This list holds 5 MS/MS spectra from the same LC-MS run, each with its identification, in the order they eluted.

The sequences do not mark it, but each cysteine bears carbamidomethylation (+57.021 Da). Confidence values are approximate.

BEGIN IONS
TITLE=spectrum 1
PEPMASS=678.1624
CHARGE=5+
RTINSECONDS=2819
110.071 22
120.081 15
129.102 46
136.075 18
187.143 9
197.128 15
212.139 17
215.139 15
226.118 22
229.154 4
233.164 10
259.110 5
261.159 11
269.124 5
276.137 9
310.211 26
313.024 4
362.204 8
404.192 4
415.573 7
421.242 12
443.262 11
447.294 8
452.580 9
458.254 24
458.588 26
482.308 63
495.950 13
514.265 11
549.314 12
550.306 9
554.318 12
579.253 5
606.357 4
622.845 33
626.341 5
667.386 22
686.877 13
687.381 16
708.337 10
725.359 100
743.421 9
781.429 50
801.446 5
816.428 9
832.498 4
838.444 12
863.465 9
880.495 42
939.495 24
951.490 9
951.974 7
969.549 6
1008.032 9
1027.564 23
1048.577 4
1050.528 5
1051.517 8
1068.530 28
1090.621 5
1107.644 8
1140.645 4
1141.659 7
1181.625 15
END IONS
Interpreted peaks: 514.265 y4, 725.359 y6 +PN, 838.444 y7 +I, 939.495 y8 +T, 1068.530 y9 +E, 1181.625 y10 +I, 951.490 y16++, 1008.032 y17++ +L, 276.137 b2 +KM(ox), 626.341 b5 +PPR, 1107.644 b10, 554.318 b10++, 622.845 b11++ +H, 415.573 b11+++, 686.877 b12++ +Q, 458.254 b12+++, 743.421 b13++ +L, 495.950 b13+++, 550.306 b14+++ +Y, 129.102 y1-H2O, 708.337 y6-NH3, 1050.528 y9-H2O, 1051.517 y9-NH3, 212.139 b2-CH4SO, 259.110 b2-NH3, 1090.621 b10-NH3, 816.428 b14-NH3++, 187.143 internal-TI-CO, 197.128 internal-VP, 215.139 internal-TI, 269.124 internal-PNG, 443.262 internal-SNKI, 579.253 internal-PNGYF, 110.071 imm. H, 120.081 imm. F, 136.075 imm. Y, 458.588 b12+++ isotope, 687.381 b12++ isotope
Suggested sequence: KM(ox)PPRVPTAIHQLYLDSNKIETIPNGYFK (prob. 90%)
Chemical formula: C155H244N40O43S | Order not shown by the fragments: K1-M2, P3-R5, V6-I10, L15-K19, P24-N25, G26-K29

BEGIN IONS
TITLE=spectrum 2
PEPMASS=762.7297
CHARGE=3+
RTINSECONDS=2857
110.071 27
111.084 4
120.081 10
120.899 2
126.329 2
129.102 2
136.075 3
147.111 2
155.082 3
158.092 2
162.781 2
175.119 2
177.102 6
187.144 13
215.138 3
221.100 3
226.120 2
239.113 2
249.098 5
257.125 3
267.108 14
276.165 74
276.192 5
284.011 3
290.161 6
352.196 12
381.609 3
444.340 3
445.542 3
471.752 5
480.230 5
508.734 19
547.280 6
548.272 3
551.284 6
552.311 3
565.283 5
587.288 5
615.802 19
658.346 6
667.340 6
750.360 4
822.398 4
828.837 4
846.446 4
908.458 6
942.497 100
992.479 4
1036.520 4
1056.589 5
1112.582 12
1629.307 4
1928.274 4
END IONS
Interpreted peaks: 175.119 y1 +R, 276.165 y2 +T, 547.280 y5 +GVD, 942.497 y9, 471.752 y9++, 215.138 b2 +TL, 352.196 b3 +H, 908.458 b7, 1036.520 b8 +Q, 587.288 b9++ +H, 615.802 b10++ +G, 158.092 y1-NH3, 187.144 a2, 155.082 internal-PG, 239.113 internal-HE-CO, 249.098 internal-HE-H2O, 257.125 internal-QQ, 267.108 internal-HE, 552.311 internal-PGLQGV, 110.071 imm. H
Suggested sequence: TLHEWLQQHGIPGLQGVDTR selected as M+1 (prob. 90%)
Chemical formula: C101H157N31O30 | Order not shown by the fragments: T1-L2, E4-Q7, P12-Q15, G16-D18

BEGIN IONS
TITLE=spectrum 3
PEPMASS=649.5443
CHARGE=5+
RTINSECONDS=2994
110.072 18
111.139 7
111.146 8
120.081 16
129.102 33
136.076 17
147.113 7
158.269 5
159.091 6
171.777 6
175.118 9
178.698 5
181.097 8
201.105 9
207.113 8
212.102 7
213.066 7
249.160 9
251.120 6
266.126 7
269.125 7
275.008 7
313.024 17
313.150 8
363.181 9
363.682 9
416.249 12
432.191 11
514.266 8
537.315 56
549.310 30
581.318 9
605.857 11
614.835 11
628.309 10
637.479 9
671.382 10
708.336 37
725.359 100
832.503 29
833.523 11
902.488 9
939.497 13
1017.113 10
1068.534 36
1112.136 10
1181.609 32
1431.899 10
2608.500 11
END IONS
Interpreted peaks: 147.113 y1 +K, 514.266 y4 +GYF, 628.309 y5 +N, 725.359 y6 +P, 363.181 y6++, 939.497 y8 +TI, 1068.534 y9 +E, 1181.609 y10 +I, 581.318 b5, 614.835 b11++, 671.382 b12++ +L, 129.102 y1-H2O, 708.336 y6-NH3, 201.105 a2, 212.102 internal-PN, 266.126 internal-HQ, 269.125 internal-PNG, 432.191 internal-PNGY, 110.072 imm. H, 120.081 imm. F, 136.076 imm. Y, 363.682 y6++ isotope
Suggested sequence: MPPRVPTAIHQLYLDSNKIETIPNGYFK selected as M+1 (prob. 90%)
Chemical formula: C149H232N38O41S | Order not shown by the fragments: M1-V5, P6-Q11, Y13-K18, T21-I22, G25-F27

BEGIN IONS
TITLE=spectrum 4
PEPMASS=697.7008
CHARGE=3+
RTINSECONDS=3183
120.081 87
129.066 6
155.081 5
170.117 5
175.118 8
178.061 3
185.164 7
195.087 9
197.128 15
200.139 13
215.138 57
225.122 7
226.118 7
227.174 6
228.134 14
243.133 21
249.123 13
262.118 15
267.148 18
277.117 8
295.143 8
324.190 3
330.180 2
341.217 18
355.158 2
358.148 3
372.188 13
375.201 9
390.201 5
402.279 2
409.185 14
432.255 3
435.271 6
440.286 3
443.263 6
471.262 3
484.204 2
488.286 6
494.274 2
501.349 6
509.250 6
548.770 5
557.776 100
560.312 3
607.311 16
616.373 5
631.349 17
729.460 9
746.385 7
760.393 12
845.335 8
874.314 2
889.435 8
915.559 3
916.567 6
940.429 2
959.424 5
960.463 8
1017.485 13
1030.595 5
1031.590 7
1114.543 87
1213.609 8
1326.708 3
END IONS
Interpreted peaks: 175.118 y1 +R, 432.255 y3 +KE, 560.312 y4 +Q, 631.349 y5 +A, 760.393 y6 +E, 889.435 y7 +E, 960.463 y8 +A, 1017.485 y9 +G, 509.250 y9++, 1114.543 y10 +P, 557.776 y10++, 1213.609 y11 +V, 607.311 y11++, 1326.708 y12 +L, 243.133 b2 +EI, 390.201 b3 +F, 548.770 y10-H2O++, 225.122 b2-H2O, 372.188 b3-H2O, 746.385 b6-H2O, 215.138 a2, 129.066 internal-GA, 155.081 internal-PG, 197.128 internal-VP, 200.139 internal-NI-CO, 226.118 internal-PGA, 227.174 internal-IL, 228.134 internal-NI, 262.118 internal-FN, 267.148 internal-FF-CO, 295.143 internal-FF, 341.217 internal-NIL, 355.158 internal-PGAE, 375.201 internal-FNI, 409.185 internal-FFN, 440.286 internal-NILV, 484.204 internal-PGAEE, 488.286 internal-FNIL, 120.081 imm. F
Suggested sequence: EIFFNILVPGAEEAQKER selected as M+1 (prob. 90%)
Chemical formula: C95H148N24O29 | Order not shown by the fragments: E1-I2, F4-I6, K16-E17

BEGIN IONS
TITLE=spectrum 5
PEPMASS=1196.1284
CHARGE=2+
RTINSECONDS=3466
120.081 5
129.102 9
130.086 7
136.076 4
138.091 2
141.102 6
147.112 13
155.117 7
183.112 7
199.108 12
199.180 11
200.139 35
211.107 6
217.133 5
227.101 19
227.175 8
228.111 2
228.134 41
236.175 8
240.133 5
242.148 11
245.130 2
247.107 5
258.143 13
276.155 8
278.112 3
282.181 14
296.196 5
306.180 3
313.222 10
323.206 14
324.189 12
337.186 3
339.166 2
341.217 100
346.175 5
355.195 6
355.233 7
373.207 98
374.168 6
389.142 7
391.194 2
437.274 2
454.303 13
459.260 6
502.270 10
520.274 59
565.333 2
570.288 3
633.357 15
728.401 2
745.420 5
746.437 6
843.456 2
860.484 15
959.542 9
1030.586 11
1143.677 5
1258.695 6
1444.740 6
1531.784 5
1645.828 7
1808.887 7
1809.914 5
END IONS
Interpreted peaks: 147.112 y1 +K, 276.155 y2 +E, 373.207 y3 +P, 520.274 y4 +F, 633.357 y5 +I, 746.437 y6 +I, 860.484 y7 +N, 959.542 y8 +V, 1030.586 y9 +A, 1143.677 y10 +L, 1258.695 y11 +D, 1444.740 y13 +GE, 1531.784 y14 +S, 1645.828 y15 +N, 1808.887 y16 +Y, 228.134 b2 +NL, 341.217 b3 +L, 454.303 b4 +L, 745.420 b6 +QY, 129.102 y1-H2O, 130.086 y1-NH3, 258.143 y2-H2O, 355.195 y3-H2O, 502.270 y4-H2O, 843.456 y7-NH3, 211.107 b2-NH3, 323.206 b3-H2O, 324.189 b3-NH3, 437.274 b4-NH3, 565.333 b5-NH3, 728.401 b6-NH3, 200.139 a2, 313.222 a3, 199.108 internal-PE-CO, 199.180 internal-LL-CO, 227.101 internal-PE, 227.175 internal-LL, 242.148 internal-LQ, 278.112 internal-YN, 355.233 internal-LLQ, 374.168 internal-FPE, 120.081 imm. F, 136.076 imm. Y
Suggested sequence: NLLLQYNSGEDLAVNIIFPEK selected as M+1 (prob. 90%)
Chemical formula: C109H172N26O34 | Order not shown by the fragments: N1-L2, G9-E10

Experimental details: The material is from Homo sapiens. Peptides were generated by digestion with trypsin. MS2 fragmentation method: HCD.